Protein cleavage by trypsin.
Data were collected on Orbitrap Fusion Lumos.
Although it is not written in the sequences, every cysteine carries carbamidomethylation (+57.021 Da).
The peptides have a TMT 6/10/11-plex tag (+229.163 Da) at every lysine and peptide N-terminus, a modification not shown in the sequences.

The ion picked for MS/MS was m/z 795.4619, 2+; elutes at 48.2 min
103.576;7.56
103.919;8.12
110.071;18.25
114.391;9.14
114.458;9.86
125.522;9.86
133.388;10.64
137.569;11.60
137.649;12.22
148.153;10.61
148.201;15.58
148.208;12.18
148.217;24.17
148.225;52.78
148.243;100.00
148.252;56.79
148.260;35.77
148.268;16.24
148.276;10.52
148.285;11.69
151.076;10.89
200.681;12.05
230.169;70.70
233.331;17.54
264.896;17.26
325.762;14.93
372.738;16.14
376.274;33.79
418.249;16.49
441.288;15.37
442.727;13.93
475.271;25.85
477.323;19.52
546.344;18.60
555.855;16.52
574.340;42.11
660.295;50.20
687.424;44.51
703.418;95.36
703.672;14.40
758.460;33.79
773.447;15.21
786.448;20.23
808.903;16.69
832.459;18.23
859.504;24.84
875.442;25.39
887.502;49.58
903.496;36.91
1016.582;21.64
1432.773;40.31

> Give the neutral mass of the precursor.
Subtract 1.00728 from the m/z and multiply the result by 2: 1588.909 Da.

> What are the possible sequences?
TSGVIAEPETK
Chance of being right: 99%

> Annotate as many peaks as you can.
230.169 = tag ion, 376.274 = y(1)+, 418.249 = b(2)+, 475.271 = b(3)+, 477.323 = y(2)+, 546.344 = a(4)+, 574.340 = b(4)+, 687.424 = b(5)+, 703.418 = y(4)+, 758.460 = b(6)+, 786.448 = parent-H2O++, 832.459 = y(5)+, 859.504 = a(7)+, 887.502 = b(7)+, 903.496 = y(6)+, 1016.582 = y(7)+

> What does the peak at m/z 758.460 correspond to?
The peak at m/z 758.460 is b(6)+: the first 6 residues (TSGVIA), charge 1+.

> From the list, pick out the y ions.
y1, y2, y4, y5, y6 and y7.

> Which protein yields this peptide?
PPM-type phosphatase domain-containing protein (PPM1K, A0ABI7ZDR5), residues 271 to 281.